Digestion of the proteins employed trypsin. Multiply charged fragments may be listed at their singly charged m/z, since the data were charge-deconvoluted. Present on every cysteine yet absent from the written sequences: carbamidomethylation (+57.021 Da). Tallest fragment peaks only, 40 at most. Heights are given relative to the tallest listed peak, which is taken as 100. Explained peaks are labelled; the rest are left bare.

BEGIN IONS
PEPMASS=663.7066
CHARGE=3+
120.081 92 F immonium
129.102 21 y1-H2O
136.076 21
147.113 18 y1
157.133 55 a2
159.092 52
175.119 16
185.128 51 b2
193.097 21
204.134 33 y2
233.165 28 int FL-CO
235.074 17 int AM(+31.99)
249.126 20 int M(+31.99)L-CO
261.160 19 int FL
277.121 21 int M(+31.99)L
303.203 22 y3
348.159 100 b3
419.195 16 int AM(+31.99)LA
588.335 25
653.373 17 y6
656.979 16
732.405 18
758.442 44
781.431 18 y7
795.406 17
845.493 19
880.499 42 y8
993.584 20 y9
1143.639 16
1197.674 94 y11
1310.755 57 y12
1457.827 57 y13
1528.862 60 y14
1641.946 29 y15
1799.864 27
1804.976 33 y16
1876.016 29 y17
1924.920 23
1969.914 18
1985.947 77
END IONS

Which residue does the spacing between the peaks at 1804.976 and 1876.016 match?
That is a gap of 71.040, so it matches alanine (A) (residue mass 71.037).

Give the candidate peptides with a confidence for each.
LAM(+31.99)LAFLGFIVQHNVVGK, 0.90

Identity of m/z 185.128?
The peak at m/z 185.128 is b2: the first 2 residues (LA), charge 1+.

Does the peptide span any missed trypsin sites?
No site was missed.

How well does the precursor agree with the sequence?
Calculated m/z 663.7045 implies an error of +3.1 ppm.